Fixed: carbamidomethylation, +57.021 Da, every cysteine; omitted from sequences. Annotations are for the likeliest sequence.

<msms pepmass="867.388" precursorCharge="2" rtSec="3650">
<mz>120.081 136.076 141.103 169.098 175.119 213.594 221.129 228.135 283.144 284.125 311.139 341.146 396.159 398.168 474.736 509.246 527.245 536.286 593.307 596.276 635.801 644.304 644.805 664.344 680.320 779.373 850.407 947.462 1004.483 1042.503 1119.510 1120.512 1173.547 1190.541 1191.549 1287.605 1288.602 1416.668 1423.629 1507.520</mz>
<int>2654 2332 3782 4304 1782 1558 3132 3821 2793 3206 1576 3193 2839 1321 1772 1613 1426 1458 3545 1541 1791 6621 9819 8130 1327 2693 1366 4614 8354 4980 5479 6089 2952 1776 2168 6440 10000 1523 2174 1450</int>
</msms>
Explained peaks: y1 at 175.119; y9 at 1042.503; y10 at 1173.547; y12 at 1423.629; b2 at 311.139; b3 at 398.168; a2 at 283.144; imm. F at 120.081; imm. Y at 136.076
Leading candidate: FYSYMGTCTYTLAR, 90%
Calculated monoisotopic mass: 1732.7589 Da
Share of listed intensity explained: 16%
Cleavages seen: 5 of 13
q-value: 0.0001
Protein match: Zonadhesin, like isoform X1 (zanl, A0AC58FX22)
Neutral mass: 1732.761 Da

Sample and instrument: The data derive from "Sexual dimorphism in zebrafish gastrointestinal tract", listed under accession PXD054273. The sample was prepared from Danio rerio. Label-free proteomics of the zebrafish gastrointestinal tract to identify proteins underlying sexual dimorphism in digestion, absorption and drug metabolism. Sample details: material: gastrointestinal tract. The peptides result from digestion with trypsin. How were the spectra acquired? On Q Exactive HF, using HCD.